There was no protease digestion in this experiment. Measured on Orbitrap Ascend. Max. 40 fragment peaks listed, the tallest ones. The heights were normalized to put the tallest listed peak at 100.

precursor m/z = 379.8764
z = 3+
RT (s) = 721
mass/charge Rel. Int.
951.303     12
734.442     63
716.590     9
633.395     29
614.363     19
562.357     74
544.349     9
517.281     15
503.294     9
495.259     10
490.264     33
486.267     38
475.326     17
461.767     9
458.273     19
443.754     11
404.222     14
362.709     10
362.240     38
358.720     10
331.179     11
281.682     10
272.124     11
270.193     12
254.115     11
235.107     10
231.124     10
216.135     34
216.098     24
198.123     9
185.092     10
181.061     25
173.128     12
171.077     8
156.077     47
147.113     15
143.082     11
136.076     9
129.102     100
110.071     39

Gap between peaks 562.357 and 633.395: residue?
The observed gap, 71.038, agrees with the residue mass of alanine (A), 71.037.

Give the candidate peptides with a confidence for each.
SQSTTASLSKK
Chance of being right: 99%

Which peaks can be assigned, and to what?
* 129.102 = y1-H2O
* 147.113 = y1
* 216.098 = b2
* 281.682 = y5(2+)
* 358.720 = y7-H2O(2+)
* 362.240 = y3
* 461.767 = y9(2+)
* 475.326 = y4
* 517.281 = y10-NH3(2+)
* 544.349 = y5-H2O
* 562.357 = y5
* 633.395 = y6
* 734.442 = y7

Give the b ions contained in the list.
b2.

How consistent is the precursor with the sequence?
Against the calculated m/z of 379.8752, the error is +3.2 ppm.